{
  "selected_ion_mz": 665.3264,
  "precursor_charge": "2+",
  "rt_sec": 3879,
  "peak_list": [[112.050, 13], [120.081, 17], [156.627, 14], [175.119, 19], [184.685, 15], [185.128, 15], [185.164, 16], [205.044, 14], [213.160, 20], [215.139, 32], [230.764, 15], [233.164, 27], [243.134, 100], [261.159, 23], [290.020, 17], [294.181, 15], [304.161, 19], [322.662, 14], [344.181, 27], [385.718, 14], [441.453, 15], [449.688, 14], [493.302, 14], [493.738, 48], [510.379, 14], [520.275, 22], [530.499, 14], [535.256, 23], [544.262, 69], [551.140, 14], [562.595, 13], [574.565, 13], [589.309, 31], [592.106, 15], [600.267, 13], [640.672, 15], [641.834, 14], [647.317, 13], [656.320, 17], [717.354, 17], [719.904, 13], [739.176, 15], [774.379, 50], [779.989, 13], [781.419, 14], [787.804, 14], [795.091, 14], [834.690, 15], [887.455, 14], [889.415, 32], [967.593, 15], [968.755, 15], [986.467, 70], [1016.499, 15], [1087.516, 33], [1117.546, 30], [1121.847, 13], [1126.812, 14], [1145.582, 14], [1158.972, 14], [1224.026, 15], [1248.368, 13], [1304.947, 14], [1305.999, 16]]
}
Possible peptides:
* LETPDGQWVER [99%]
Formula: C58H88N16O20
Mass error: +1.6 ppm
Protein: 1,4-alpha-glucan branching enzyme (CHLRE_06g270100v5, A0A2K3DNA7)
Position in protein: 262-272
Taxon: Chlamydomonas reinhardtii
Fragment annotation: y1 at 175.119 | y2 at 304.161 | y4 at 589.309 | y7 at 889.415 | y8 at 986.467 | y8(2+) at 493.738 | y9 at 1087.516 | y9(2+) at 544.262 | b2 at 243.134 | b3 at 344.181 | y9-18(2+) at 535.256 | y10-17(2+) at 600.267 | a2 at 215.139 | prec-18(2+) at 656.320

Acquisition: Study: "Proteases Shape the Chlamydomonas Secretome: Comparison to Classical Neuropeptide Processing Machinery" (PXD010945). The material is from Chlamydomonas reinhardtii. Sample details: material: soluble secretome of mating gametes; extract: SDS-PAGE gel slice, tryptic digest. The digest was prepared with trypsin. The data come from Orbitrap Fusion.